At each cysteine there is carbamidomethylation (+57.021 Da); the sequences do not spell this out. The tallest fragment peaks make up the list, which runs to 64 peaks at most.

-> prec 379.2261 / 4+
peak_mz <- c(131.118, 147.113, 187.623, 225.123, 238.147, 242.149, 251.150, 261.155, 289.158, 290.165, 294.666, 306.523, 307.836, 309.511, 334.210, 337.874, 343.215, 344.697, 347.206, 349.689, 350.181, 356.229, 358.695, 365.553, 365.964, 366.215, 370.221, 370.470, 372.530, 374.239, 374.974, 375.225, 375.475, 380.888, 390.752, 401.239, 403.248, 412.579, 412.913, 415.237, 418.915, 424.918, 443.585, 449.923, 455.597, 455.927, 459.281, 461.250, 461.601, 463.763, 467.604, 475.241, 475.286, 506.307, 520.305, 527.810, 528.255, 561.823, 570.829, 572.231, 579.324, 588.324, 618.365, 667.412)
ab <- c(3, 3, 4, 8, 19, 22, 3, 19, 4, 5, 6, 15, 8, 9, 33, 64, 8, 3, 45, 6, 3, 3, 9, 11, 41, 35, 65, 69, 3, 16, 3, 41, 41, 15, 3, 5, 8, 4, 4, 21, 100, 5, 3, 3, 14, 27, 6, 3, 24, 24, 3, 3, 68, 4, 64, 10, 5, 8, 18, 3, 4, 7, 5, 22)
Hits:
- LQTVHHIPLTINK (confident)
Calculated mass: 1512.8776 Da
Precursor error: -1.6 ppm
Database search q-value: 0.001
Source protein: Breakpoint cluster region protein (Bcr, Q6PAJ1)
Location: 888-900
Protein's organism: Mus musculus
Order not shown by the fragments: T3-H5
Peaks accounted for: 147.113 y1 | 187.623 y3^2+ | 225.123 b2-NH3 | 238.147 y4^2+ | 242.149 b2 | 251.150 int HI | 261.155 y2 | 290.165 b5^2+ | 309.511 b8^3+ | 334.210 y6-H2O^2+ | 343.215 y6^2+ | 347.206 b9^3+ | 349.689 b6-H2O^2+ | 350.181 b6-NH3^2+ | 356.229 y3-H2O | 358.695 b6^2+ | 374.239 y3 | 380.888 b10^3+ | 390.752 y7-H2O^2+ | 415.237 b7^2+ | 424.918 y11^3+ | 459.281 y8-H2O^2+ | 463.763 b8^2+ | 467.604 y12^3+ | 475.241 int TVHH | 475.286 y4 | 520.305 b9^2+ | 527.810 y9-H2O^2+ | 561.823 b10-H2O^2+ | 570.829 b10^2+ | 579.324 b5 | 618.365 b11-H2O^2+ | 667.412 y6-H2O

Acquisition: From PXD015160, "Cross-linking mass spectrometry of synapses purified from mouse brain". This sample is of Mus musculus origin. Sample conditions: material: hippocampal synaptosomes; treatment: DSSO cross-linking. For digestion, trypsin was used. The fragmentation method was CID, and the measurements were made on LTQ Orbitrap.